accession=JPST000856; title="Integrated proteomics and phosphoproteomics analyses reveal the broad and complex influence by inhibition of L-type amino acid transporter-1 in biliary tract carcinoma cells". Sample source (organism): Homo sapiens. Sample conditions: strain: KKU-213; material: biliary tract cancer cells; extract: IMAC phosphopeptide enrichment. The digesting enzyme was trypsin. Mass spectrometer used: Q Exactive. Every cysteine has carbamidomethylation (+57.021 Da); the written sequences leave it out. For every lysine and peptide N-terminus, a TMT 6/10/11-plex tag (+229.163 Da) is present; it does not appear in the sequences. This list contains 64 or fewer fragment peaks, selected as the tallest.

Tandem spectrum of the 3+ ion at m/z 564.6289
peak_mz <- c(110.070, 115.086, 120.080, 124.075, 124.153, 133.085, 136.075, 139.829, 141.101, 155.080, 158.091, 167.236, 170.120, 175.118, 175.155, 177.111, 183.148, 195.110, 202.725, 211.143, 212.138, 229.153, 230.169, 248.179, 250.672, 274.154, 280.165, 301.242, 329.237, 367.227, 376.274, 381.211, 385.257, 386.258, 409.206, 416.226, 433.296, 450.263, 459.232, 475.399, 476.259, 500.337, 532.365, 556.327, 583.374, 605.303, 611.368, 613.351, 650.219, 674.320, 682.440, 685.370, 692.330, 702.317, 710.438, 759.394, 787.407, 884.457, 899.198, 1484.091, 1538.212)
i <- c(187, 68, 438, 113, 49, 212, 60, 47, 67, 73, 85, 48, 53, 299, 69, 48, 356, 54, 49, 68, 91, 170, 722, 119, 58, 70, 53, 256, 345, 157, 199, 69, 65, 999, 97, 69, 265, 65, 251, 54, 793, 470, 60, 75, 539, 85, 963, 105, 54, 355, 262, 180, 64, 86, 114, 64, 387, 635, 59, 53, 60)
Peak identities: y1 175.118, y4 476.259, y5 605.303, b1 329.237, b2 386.258, b4 611.368, b5 710.438, y1-NH3 158.091, y4-NH3 459.232, y6-H3PO4 674.320, y7-H3PO4 787.407, y8-H3PO4 884.457, a1 301.242, a4 583.374, a5 682.440, int GP 155.080, int PL-CO 183.148, int PL 211.143, int PQVPLS[Phospho] 702.317, Imm-F 120.080, whole tag 230.169
Possible sequences:
#1 VGPQVPLS[Phospho]EPGFR [almost certain, 99%]
Mods: phosphorylation on S8; Formula: C71[13C]4H120N18[15N]O23P; Calculated monoisotopic mass: 1690.8647 Da; Precursor error: +0.1 ppm; Intensity explained: 67%; Bonds covered: 7 of 12; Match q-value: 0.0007; Taxon: Homo sapiens